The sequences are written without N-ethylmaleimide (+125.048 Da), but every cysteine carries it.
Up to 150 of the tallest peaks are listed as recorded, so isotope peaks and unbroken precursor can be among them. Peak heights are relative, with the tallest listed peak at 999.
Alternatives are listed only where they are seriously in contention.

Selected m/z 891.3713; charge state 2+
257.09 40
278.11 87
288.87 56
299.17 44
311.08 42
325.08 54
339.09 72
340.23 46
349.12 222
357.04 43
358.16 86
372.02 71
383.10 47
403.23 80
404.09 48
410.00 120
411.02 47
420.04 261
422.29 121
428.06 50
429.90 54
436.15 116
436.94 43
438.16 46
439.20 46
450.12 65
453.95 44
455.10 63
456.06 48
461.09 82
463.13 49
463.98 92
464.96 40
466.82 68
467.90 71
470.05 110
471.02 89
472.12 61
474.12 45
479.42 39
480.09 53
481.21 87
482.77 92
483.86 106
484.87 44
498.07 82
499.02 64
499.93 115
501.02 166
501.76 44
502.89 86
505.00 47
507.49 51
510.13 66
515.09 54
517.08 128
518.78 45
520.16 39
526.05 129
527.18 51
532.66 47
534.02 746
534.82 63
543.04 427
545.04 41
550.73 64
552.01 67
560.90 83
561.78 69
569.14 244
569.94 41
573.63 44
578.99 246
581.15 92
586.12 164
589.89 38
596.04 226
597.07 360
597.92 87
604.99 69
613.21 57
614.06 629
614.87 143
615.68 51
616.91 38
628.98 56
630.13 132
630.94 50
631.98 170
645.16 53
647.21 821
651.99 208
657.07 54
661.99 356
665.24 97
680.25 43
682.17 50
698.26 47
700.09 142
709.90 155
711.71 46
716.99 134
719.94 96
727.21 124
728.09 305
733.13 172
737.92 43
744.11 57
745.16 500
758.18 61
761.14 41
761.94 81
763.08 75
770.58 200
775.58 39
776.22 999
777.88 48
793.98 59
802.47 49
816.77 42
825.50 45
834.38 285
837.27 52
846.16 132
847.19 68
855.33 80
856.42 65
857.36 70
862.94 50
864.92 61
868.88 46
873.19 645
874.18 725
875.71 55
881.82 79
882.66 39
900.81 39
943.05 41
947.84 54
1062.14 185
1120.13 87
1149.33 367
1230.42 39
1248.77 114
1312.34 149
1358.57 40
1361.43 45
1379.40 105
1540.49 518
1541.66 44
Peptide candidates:
1. LQCYSCTAQMNNR | 0.99
Modified residues: only the fixed ones
Molecular formula: C72H112N22O25S3
Theoretical neutral mass: 1780.7331 Da
Mass error: -2.8 ppm
Share of listed intensity explained: 21%
Bond coverage: 10 of 12
Protein match: Prostate stem cell antigen (Psca, P57096)
Taxon: Mus musculus
Precursor neutral mass: 1780.728 Da
Termini: one end was not made by the enzyme
Residues whose order the peaks leave open: L1-Q2, N12-R13
Peak identities: y2+ at 288.87 | y4+ at 534.02 | y5+ at 661.99 | y6+ at 733.13 | y7+ at 834.38 | y8+ at 1062.14 | y9+ at 1149.33 | y10+ at 1312.34 | y11+ at 1540.49 | y11++ at 770.58 | b3+ at 470.05 | b5+ at 719.94 | b8+ at 1120.13 | b10+ at 1379.40 | y4-NH3+ at 517.08 | y5-NH3+ at 645.16 | b10-H2O+ at 1361.43 | a4+ at 604.99 | y4+ isotope at 534.82 | y11+ isotope at 1541.66

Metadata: Proteins were digested with trypsin. The instrument was Orbitrap Fusion Lumos, and the fragmentation method was CID. The fragment scans are low resolution (about ±0.5 m/z).